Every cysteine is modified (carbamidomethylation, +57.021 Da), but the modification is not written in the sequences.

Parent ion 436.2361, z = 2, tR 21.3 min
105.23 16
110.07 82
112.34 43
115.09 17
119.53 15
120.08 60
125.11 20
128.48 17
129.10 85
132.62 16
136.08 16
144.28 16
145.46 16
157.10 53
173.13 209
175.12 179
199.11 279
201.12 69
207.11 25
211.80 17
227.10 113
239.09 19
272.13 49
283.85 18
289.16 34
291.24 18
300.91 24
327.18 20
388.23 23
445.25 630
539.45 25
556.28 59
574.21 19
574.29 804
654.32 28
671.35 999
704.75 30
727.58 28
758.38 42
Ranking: {"LSPEGVNR": "99%"}
Chemical formula: C36H62N12O13; Theoretical neutral mass: 870.4559 Da; Precursor mass error: +2.0 ppm; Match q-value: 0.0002; Protein match: 2-dehydro-3-deoxy-phosphogluconate aldolase (TPE_0516, S5ZKA0); Order not fixed by the main ion series: none
Marked peaks:
  129.10 int GV-CO
  157.10 int GV
  173.13 a2
  175.12 y1
  199.11 int PE-CO
  201.12 b2
  227.10 int PE
  272.13 y2-NH3
  289.16 y2
  327.18 y6-H2O^2
  388.23 y3
  445.25 y4
  556.28 y5-H2O
  574.29 y5
  654.32 y6-NH3
  671.35 y6
  758.38 y7

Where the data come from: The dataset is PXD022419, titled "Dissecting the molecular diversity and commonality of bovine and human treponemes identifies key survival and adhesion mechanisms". Conditions of this sample: organism: Treponema pedis; material: cell pellet. The digestion used trypsin. For these measurements the instrument was Q Exactive.